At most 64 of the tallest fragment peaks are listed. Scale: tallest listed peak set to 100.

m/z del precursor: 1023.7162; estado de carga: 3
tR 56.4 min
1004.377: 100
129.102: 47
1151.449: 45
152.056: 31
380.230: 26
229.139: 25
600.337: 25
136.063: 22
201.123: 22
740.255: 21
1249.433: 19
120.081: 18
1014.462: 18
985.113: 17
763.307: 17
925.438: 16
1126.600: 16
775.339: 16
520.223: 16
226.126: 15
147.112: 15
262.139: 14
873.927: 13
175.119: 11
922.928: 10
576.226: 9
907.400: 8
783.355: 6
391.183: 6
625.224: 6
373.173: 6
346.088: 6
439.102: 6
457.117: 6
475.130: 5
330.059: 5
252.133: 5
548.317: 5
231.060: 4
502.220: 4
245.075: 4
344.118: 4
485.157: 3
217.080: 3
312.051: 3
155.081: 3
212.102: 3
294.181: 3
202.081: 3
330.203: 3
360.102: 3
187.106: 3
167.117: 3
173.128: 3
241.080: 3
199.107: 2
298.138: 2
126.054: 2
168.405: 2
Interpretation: KPAT[Phospho]PAEDDEDDDIDLFGS[Phospho]DNEEEDK
Confidence in the match: near certain, 99%
Modifications: phosphorylation on T4 and phosphorylation on S19 | Calculated monoisotopic mass: 3068.1221 Da | Mass error: +1.5 ppm | Explained intensity: 58% | Backbone bonds with an ion: 9 of 25 | Measured neutral mass: 3068.127 Da | Order taken from the database: K1-E7, D8-D11, I14-L16, F17-D20, N21-E22
Ion assignments: 120.081 Imm-F; 129.102 y1-H2O; 147.112 y1; 217.080 internal-ED-CO; 231.060 internal-DD; 245.075 internal-ED; 262.139 y2; 298.138 internal-PAE; 346.088 internal-DDD; 360.102 internal-EDD; 373.173 y3-H2O; 380.230 b4-H3PO4; 391.183 y3; 475.130 internal-DDED; 502.220 y4-H2O; 520.223 y4; 548.317 b6-H3PO4; 576.226 y10-H3PO4^2; 625.224 b11^2; 740.255 b13^2; 763.307 y6; 775.339 b7; 907.400 b9-H3PO4; 1004.377 y9-H3PO4; 1151.449 y10-H3PO4; 1249.433 y10

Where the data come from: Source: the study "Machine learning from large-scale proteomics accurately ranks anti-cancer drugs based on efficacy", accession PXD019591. Material from Homo sapiens was analysed. Sample details: material: cancer cell line. The protein sample was treated with trypsin for digestion. Mass spectrometer used: Q Exactive Plus.